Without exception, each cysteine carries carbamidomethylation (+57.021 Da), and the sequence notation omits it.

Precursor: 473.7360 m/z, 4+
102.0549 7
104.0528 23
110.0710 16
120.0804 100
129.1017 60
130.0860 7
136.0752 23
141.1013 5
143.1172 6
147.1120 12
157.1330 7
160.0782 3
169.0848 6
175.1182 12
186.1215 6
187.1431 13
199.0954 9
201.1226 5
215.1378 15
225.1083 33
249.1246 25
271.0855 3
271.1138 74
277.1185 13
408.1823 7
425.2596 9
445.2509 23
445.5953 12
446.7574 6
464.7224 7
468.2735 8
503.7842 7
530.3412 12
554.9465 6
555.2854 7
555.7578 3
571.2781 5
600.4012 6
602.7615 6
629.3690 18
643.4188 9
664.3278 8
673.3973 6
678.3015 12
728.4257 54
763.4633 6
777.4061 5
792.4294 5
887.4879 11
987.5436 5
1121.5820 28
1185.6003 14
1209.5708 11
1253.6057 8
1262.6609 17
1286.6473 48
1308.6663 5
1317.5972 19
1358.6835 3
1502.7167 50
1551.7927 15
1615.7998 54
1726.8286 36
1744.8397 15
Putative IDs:
  FELGKLM[Oxidation]ELHGEGGSSGK [near certain]
Monoisotopic mass: 1890.9146 Da; Error: +0.2 ppm; Share of listed intensity explained: 47%; Bond coverage: 9 of 17; Neutral mass: 1890.915 Da
Identified fragments: 120.0804 is F immonium | 129.1017 is y1-H2O | 1615.7998 is y16 | 1502.7167 is y15 | 1726.8286 is y17-H2O | 249.1246 is a2 | 104.0528 is M immonium | 1317.5972 is y13 | 110.0710 is H immonium | 1744.8397 is y17 | 1551.7927 is y16-CH4SO | 277.1185 is b2 | 678.3015 is y8 | 147.1120 is y1 | 1253.6057 is y13-CH4SO | 130.0860 is y1-NH3 | 102.0549 is E immonium | 408.1823 is y9 2+ | 464.7224 is y10 2+ | 186.1215 is y2-H2O | 602.7615 is y12 2+

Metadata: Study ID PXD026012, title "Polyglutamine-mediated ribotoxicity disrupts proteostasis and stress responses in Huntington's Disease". Organisms in this study: Homo sapiens and Mus musculus. Conditions of this sample: method: HCD, Orbitrap MS/MS peak list (MaxQuant). Protein digestion was performed with trypsin. These are deconvoluted peaks, so an ion of higher charge, the precursor included, can appear at its 1+ m/z.